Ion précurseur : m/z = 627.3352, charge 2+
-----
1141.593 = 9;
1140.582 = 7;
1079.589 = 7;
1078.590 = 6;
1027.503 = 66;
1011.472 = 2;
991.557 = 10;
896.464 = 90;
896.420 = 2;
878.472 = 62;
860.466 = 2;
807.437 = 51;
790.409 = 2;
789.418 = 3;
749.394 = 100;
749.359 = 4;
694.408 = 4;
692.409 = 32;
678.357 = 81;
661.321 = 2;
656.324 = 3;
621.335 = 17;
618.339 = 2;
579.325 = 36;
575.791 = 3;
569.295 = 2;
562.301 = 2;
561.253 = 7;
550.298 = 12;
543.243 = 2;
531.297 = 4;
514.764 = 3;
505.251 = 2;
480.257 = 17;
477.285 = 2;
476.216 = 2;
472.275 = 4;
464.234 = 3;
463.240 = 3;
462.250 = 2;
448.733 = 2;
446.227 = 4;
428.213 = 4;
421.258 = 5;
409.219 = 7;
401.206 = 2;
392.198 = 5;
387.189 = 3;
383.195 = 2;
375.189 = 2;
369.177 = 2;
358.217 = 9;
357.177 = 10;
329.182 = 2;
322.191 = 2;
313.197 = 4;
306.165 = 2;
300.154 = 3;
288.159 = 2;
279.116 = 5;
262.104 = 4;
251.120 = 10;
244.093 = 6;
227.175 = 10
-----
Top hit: LLMFAGAEVFR - very likely, 90%
Formula: C59H92N14O14S
Calculated monoisotopic mass: 1252.6638 Da
Precursor error: -6.4 ppm
Explained intensity: 58%
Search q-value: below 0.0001
Precursor neutral mass: 1252.656 Da
Ion assignments:
| m/z | ion |
|---|---|
| 227.18 | b2 |
| 251.12 | int MF-CO |
| 279.12 | int MF |
| 300.15 | int AEV |
| 322.19 | y2 |
| 357.18 | int GAEV |
| 358.22 | b3 |
| 392.20 | int LMF |
| 421.26 | y3 |
| 448.73 | y8++ |
| 463.24 | int LMFA |
| 505.25 | y9-H2O++ |
| 550.30 | y4 |
| 618.34 | prec-H2O++ |
| 621.34 | y5 |
| 678.36 | y6 |
| 749.39 | y7 |
| 896.46 | y8 |
| 1027.50 | y9 |
| 1140.58 | y10 |
| 1141.59 | y10 M+1 |

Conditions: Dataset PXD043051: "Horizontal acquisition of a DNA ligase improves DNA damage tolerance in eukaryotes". The sample was prepared from Adineta vaga. The enzyme used for digestion was trypsin. The instrument used was timsTOF Pro.